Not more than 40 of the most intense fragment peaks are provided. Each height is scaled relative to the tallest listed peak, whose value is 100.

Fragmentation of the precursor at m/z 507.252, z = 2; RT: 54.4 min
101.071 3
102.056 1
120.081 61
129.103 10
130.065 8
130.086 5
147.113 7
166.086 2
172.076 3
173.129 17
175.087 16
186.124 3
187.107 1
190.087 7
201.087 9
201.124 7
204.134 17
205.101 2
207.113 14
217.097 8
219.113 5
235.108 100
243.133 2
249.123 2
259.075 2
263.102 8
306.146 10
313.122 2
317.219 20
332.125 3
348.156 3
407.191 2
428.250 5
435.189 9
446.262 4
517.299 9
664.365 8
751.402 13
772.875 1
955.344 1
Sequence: DFSFAELGK 99%
Mods: none; Chemical formula: C47H68N10O15; Monoisotopic mass: 1012.4866 Da; Matched intensity: 77%; Bond coverage: 7 of 8; Order not fixed by the main ion series: D1-F2
Fragment assignments: a2 235.108; imm F 120.081; y3 317.219; y2 204.134; y7 751.402; int(SFA) 306.146; y1-H2O 129.103; int(AE) 201.087; y5 517.299; int(SFAE) 435.189; y6 664.365; b2 263.102; y1 147.113; int(FA) 219.113; y1-NH3 130.086; y4-H2O 428.250; y4 446.262; b3-H2O 332.125; int(FAE) 348.156; y2-H2O 186.124; int(EL) 243.133; y2-NH3 187.107; imm E 102.056

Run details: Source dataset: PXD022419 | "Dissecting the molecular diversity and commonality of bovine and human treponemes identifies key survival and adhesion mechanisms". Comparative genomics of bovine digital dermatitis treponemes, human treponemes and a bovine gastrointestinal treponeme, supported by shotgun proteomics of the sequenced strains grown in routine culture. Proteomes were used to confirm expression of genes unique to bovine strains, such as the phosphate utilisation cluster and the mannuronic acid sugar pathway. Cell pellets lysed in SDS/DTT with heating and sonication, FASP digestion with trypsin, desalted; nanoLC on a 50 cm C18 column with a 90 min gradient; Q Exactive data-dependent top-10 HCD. Conditions of this sample: organism: Treponema pedis; material: cell pellet. Enzyme: trypsin. Mass spectrometer used: Q Exactive.